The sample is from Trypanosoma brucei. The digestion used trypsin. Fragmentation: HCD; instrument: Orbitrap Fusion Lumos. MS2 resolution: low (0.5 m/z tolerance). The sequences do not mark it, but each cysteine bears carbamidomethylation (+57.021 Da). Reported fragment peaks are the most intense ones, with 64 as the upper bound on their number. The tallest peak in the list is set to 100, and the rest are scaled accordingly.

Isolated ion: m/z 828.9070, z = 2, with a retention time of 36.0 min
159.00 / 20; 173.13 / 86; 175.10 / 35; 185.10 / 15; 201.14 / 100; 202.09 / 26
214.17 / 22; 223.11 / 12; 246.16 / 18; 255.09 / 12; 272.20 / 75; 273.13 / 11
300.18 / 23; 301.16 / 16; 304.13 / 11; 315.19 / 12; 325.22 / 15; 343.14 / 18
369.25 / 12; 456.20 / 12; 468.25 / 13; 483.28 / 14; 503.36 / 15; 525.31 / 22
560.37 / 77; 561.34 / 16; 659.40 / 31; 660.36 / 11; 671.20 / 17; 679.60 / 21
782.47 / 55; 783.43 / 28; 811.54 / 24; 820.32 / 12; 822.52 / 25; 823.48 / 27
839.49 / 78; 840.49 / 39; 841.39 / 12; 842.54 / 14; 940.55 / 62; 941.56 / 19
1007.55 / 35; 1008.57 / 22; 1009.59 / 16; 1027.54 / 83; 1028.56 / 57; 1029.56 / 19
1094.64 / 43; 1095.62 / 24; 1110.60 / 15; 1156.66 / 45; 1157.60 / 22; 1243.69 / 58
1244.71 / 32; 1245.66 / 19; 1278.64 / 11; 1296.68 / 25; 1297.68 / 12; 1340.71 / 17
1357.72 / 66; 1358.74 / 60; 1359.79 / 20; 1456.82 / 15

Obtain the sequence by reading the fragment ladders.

Precursor m/z 828.9070, charge 2+, neutral mass 1655.799 Da.

y ladder as read from the C-terminus, with water plus a proton (19.018) as the base:
y1 175.10: +156.08 = R
y2 272.20: +97.10 = P
y4 468.25: +196.05 = a gap (could be P + V, in either order)
y5 525.31: +57.06 = G
y7 782.47: +257.16 = a gap (could be A + W, or C(+57.02) + P, or E + K/Q, or R + T, in either order)
y8 839.49: +57.02 = G
y9 940.55: +101.06 = T
y10 1027.54: +86.99 = S
y11 1156.66: +129.12 = E
y12 1243.69: +87.03 = S
y13 1357.72: +114.03 = N
y14 1456.82: +99.10 = V
Subtract the last y ion from the whole peptide (MH+): 199.99 = a gap (could be A + E, or L/I + S, or T + V, in either order)

b series, reading in from the N-terminus, initial value a proton (1.007):
b2 201.14: +200.13 = a gap (could be A + E, or L/I + S, or T + V, in either order)
b3 300.18: +99.04 = V

What the steps support is [200.13]VNSESTG[257.16]G[196.05]PR; they leave the rest open.

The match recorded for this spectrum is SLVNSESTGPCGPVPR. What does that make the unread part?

200.13: SL, 200.116 by calculation
257.16: PC(cam), 257.083 by calculation
196.05: PV, 196.121 by calculation
The peptide's calculated mass is 1655.794 Da.

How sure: confident, 99%
Matched peaks:
| m/z | ion |
|---|---|
| 173.13 | a2 |
| 175.10 | y1 |
| 201.14 | b2 |
| 272.20 | y2 |
| 300.18 | b3 |
| 468.25 | y4 |
| 483.28 | b5-H2O |
| 525.31 | y5 |
| 679.60 | y13++ |
| 782.47 | y7 |
| 783.43 | y7 13C |
| 822.52 | y8-NH3 |
| 839.49 | y8 |
| 840.49 | y8 13C |
| 940.55 | y9 |
| 941.56 | y9 13C |
| 1027.54 | y10 |
| 1028.56 | y10 13C |
| 1156.66 | y11 |
| 1157.60 | y11 13C |
| 1243.69 | y12 |
| 1244.71 | y12 13C |
| 1340.71 | y13-NH3 |
| 1357.72 | y13 |
| 1358.74 | y13 13C |
| 1456.82 | y14 |